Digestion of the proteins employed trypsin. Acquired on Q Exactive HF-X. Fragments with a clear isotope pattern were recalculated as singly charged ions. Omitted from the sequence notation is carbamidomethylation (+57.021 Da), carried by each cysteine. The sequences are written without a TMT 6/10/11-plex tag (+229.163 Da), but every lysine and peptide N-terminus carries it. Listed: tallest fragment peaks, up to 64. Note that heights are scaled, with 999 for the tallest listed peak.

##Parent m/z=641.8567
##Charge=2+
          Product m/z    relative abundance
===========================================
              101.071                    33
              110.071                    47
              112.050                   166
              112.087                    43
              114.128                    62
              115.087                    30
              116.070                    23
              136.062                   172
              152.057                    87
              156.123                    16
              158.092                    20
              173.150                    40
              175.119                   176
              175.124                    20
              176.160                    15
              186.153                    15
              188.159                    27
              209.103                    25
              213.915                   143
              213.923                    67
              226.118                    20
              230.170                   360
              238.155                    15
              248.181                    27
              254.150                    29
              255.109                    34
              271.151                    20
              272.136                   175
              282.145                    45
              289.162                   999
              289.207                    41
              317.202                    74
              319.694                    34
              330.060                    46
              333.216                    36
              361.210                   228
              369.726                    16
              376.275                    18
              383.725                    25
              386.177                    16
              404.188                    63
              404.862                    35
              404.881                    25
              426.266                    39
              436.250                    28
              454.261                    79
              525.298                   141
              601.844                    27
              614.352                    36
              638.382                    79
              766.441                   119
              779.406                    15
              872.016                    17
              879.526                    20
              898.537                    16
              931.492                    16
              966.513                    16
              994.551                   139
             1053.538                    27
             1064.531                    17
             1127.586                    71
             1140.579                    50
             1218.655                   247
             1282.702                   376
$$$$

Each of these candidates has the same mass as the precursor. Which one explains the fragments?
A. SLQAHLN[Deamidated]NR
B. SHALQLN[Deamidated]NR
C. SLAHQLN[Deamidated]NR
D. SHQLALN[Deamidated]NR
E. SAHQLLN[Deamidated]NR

Answer: B (SHALQLN[Deamidated]NR).

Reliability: 0.99
Labelled peaks:
- 175.119: y1
- 289.162: y2
- 404.188: y3
- 966.513: y8
- 317.202: b1
- 454.261: b2
- 525.298: b3
- 638.382: b4
- 319.694: b4++
- 766.441: b5
- 383.725: b5++
- 879.526: b6
- 994.551: b7
- 158.092: y1-NH3
- 271.151: y2-H2O
- 272.136: y2-NH3
- 386.177: y3-H2O
- 436.250: b2-H2O
- 289.207: a1
- 426.266: a2
- 1282.702: prec
- 209.103: internal HA
- 101.071: immonium Q
- 110.071: immonium H
- 112.087: immonium R-NH3
- 230.170: tag ion